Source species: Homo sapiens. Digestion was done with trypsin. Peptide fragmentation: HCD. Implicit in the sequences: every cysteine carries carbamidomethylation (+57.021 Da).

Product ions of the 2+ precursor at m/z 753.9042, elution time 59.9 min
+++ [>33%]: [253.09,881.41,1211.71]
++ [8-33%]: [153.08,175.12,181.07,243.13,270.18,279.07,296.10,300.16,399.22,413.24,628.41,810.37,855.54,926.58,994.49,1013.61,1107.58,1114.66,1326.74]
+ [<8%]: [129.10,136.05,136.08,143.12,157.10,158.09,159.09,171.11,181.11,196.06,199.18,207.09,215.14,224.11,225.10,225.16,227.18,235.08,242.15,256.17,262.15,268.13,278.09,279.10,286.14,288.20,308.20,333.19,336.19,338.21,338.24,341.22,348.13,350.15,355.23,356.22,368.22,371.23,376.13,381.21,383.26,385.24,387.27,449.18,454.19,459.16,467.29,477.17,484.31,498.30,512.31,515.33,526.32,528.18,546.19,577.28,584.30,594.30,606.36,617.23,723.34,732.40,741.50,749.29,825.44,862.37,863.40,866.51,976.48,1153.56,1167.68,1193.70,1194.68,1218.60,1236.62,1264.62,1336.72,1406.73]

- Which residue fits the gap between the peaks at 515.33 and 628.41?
  They sit 113.08 apart, and that matches leucine or isoleucine (L/I) (residue mass 113.08).

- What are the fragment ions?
  175.12 → y(1)
387.27 → y(3)
515.33 → y(4)
628.41 → y(5)
741.50 → y(6)
855.54 → y(7)
926.58 → y(8)
1013.61 → y(9)
1114.66 → y(10)
1211.71 → y(11)
606.36 → y(11)++
1326.74 → y(12)
181.07 → b(1)
296.10 → b(2)
158.09 → y(1)-NH3
498.30 → y(4)-NH3
1193.70 → y(11)-H2O
1194.68 → y(11)-NH3
278.09 → b(2)-H2O
749.29 → b(7)-NH3
862.37 → b(8)-NH3
153.08 → a(1)
199.18 → int. LL-CO
227.18 → int. LL
242.15 → int. LQ
268.13 → int. PTS-H2O
286.14 → int. PTS
341.22 → int. NLL
355.23 → int. LLQ
584.30 → int. PTSANL

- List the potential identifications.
    (+43.01)-HDPTSANLLQLVR, 0.99

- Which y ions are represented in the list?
  y1, y3, y4, y5, y6, y7, y8, y9, y10, y11 and y12.